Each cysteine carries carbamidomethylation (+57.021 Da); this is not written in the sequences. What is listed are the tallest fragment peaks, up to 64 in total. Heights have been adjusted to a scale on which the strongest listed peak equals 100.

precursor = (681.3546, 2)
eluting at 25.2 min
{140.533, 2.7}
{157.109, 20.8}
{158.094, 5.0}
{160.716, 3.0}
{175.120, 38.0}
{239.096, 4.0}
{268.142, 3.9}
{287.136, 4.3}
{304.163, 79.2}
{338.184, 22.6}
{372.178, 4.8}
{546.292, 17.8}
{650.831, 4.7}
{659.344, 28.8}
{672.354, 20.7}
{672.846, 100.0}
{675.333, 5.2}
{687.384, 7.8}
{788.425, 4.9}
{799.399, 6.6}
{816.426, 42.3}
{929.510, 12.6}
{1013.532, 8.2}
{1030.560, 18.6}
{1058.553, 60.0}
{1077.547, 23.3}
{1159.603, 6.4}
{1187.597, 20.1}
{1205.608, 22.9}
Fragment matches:
157.109  y1-H2O
158.094  y1-NH3
175.120  y1
268.142  b2-NH3
287.136  y2-NH3
304.163  y2
372.178  int(ELE)
546.292  y4
672.354  precursor-H2O(2+)
672.846  precursor-NH3(2+)
675.333  y5
687.384  b6
788.425  a7
799.399  b7-NH3
816.426  b7
929.510  b8
1030.560  a9
1058.553  b9
1077.547  y9
1159.603  a10
1187.597  b10
1205.608  y10
Suggested sequence: RQTTTVELEER, probability 0.99
Formula: C55H96N18O22
Mass error: -0.0 ppm
Intensity explained: 88%
Bonds covered: 7 of 10
Source protein: Myomesin-3 (Myom3, A2ABU4)
Residues: 87-97
Protein's organism: Mus musculus

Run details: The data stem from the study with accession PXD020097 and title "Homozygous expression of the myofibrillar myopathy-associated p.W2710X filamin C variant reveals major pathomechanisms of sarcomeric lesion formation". The sample derives from Mus musculus. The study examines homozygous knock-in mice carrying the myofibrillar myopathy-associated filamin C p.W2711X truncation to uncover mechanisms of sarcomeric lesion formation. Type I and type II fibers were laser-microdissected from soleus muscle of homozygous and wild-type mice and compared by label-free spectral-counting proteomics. Sample conditions: material: soleus muscle fiber sarcoplasm, laser-microdissected; extract: tryptic digest. Proteolysis was carried out with trypsin. The spectra were recorded on Q Exactive.